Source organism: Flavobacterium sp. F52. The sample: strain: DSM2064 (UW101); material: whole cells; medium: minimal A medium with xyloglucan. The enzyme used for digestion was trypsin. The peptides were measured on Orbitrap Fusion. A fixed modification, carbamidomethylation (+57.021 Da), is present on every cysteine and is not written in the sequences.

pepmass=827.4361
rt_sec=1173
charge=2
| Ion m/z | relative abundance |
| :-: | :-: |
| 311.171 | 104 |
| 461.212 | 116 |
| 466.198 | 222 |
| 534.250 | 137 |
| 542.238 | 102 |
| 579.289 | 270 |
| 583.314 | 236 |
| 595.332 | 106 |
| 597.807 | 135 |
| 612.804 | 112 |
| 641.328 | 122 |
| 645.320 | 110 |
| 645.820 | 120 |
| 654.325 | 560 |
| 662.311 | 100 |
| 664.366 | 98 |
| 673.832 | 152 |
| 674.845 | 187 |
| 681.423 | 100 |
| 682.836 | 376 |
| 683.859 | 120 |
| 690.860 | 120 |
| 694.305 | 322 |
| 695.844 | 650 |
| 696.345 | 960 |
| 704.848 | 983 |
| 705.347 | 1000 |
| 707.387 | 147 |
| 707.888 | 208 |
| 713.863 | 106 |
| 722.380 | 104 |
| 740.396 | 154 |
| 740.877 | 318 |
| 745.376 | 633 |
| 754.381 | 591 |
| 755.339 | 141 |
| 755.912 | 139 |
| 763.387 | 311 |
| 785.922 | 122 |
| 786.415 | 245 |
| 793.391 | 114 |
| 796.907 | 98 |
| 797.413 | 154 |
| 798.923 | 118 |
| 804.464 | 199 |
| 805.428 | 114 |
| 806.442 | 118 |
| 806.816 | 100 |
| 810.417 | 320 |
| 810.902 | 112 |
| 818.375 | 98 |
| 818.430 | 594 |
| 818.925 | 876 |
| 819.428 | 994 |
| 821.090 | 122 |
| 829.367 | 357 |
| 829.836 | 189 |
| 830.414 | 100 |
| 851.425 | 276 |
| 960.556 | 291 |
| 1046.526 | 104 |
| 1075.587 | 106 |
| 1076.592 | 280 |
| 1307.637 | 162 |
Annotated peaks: b9+ (1046.53), b11+ (1307.64), b11++ (654.33), b12++ (704.85), b13++ (754.38), b11-H2O++ (645.32), b12-H2O++ (695.84), b13-H2O++ (745.38), parent-H2O++ (818.43), parent-NH3++ (818.93), b11-H2O++ 13C (645.82), b12-H2O++ 13C (696.35), b12++ 13C (705.35), parent-NH3++ 13C (819.43)
Top candidate: AKFNQVKDDFNTVK (confidence 0.55) / none of these (confidence 0.45)
Precursor neutral mass: 1652.858 Da